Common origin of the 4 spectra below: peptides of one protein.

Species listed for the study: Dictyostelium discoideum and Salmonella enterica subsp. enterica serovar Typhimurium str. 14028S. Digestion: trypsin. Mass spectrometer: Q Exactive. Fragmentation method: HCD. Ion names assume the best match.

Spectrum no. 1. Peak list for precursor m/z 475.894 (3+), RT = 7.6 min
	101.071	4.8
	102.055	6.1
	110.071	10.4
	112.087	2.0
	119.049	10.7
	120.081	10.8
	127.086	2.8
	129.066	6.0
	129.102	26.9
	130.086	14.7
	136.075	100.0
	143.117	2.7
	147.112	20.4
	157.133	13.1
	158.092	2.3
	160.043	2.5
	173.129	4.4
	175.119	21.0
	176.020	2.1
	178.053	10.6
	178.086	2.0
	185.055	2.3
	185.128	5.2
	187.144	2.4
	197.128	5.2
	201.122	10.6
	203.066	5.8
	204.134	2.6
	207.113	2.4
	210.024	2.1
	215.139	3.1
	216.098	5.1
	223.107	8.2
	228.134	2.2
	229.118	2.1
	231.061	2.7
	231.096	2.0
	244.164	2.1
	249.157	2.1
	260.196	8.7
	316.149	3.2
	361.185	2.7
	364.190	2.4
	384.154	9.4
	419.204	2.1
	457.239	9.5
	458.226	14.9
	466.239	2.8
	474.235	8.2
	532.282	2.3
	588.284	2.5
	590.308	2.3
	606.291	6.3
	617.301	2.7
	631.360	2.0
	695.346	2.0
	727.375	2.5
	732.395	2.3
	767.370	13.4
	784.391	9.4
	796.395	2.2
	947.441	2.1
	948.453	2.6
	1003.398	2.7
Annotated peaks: 147.112 [y1+ +K], 260.196 [y2+ +I], 590.308 [y5+ +SNE], 727.375 [y6+ +H], 364.190 [y6++], 784.391 [y7+ +G], 947.441 [y8+ +Y], 474.235 [y8++], 588.284 [y10++ +DL], 129.102 [y1-H2O+], 130.086 [y1-NH3+], 767.370 [y7-NH3+], 223.107 [a2+], 185.055 [internal SD-H2O], 201.122 [internal DL-CO], 203.066 [internal SD], 229.118 [internal DL], 316.149 [internal SDL], 102.055 [immonium E], 110.071 [immonium H], 136.075 [immonium Y]
Putative peptide: YSDLYGHSNEIK, probability 0.99

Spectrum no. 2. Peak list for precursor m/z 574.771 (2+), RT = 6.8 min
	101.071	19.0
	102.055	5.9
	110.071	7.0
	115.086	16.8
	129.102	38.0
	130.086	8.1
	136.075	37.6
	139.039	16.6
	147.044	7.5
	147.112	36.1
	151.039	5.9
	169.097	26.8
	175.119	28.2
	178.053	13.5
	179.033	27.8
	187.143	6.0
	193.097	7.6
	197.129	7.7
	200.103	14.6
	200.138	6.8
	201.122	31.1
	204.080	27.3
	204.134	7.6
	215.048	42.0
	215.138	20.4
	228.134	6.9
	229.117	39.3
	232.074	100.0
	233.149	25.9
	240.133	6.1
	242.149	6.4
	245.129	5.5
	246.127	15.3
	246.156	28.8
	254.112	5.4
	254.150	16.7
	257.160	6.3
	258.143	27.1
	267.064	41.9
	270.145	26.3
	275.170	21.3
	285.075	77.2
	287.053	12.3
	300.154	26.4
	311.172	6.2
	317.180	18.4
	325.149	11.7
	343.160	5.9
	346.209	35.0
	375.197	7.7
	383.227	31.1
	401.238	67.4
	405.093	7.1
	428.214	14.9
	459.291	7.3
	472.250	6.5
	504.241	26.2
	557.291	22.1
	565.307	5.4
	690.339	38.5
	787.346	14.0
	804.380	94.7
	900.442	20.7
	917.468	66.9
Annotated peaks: 175.119 [y1+ +R], 246.156 [y2+ +A], 375.197 [y3+ +E], 504.241 [y4+ +E], 690.339 [y6+ +SV], 804.380 [y7+ +N], 917.468 [y8+ +I], 232.074 [b2+ +AC(cam)], 900.442 [y8-NH3+], 204.080 [a2+], 102.055 [immonium E]
Putative peptide: AC(cam)INSVEEAR, probability 0.99

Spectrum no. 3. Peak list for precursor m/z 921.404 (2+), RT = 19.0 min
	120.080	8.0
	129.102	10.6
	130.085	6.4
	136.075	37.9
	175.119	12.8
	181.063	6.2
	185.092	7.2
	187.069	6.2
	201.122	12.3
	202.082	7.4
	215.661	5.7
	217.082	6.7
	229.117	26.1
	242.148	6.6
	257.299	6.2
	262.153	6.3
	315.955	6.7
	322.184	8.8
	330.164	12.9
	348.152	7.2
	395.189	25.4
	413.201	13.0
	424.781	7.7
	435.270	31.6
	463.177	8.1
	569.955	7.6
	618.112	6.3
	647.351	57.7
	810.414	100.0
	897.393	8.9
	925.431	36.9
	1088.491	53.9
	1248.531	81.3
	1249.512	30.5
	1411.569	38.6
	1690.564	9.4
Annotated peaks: 175.119 [y1+ +R], 322.184 [y2+ +F], 435.270 [y3+ +L], 647.351 [y5+ +PD], 810.414 [y6+ +Y], 925.431 [y7+ +D], 1088.491 [y8+ +Y], 1248.531 [y9+ +C(cam)], 229.117 [b2+ +LD], 330.164 [b3+ +T], 413.201 [b4-H2O+], 201.122 [a2+], 217.082 [internal DT], 120.080 [immonium F], 136.075 [immonium Y]
Putative peptide: LDTTYC(cam)YDYPDLFR, probability 0.99

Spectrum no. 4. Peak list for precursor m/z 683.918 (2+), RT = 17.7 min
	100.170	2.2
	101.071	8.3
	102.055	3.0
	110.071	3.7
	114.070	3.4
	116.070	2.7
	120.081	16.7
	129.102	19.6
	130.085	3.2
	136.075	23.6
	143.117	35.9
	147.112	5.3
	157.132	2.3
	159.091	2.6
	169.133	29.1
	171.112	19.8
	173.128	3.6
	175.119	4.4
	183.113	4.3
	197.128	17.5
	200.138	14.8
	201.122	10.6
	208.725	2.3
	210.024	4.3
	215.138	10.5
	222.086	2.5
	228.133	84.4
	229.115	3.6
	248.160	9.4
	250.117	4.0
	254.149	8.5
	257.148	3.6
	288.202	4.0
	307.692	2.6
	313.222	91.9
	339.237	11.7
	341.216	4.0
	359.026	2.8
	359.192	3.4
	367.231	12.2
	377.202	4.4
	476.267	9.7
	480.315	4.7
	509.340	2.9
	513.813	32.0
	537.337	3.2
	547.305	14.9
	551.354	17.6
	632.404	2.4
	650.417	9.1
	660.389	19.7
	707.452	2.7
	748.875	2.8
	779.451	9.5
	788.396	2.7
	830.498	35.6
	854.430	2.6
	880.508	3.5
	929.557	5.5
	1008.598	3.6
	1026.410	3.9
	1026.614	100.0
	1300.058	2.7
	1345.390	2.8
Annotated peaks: 147.112 [y1+ +K], 248.160 [y2+ +T], 377.202 [y3+ +E], 476.267 [y4+ +V], 547.305 [y5+ +A], 660.389 [y6+ +I], 830.498 [y8+ +GI], 929.557 [y9+ +V], 1026.614 [y10+ +P], 513.813 [y10++], 171.112 [b2+ +LG], 228.133 [b3+ +G], 341.216 [b4+ +I], 537.337 [b6+ +PV], 129.102 [y1-H2O+], 130.085 [y1-NH3+], 359.192 [y3-H2O+], 1008.598 [y10-H2O+], 143.117 [a2+], 200.138 [a3+], 313.222 [a4+], 509.340 [a6+], 169.133 [internal PV-CO], 197.128 [internal PV], 201.122 [internal VE-CO], 229.115 [internal VE], 254.149 [internal PVG], 367.231 [internal GIPV], 480.315 [internal PVGII], 551.354 [internal PVGIIA], 102.055 [immonium E]
Putative peptide: LGGIPVGIIAVETK, probability 0.99

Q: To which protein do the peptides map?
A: Acetyl-CoA carboxylase (accA, Q54J08, Dictyostelium discoideum).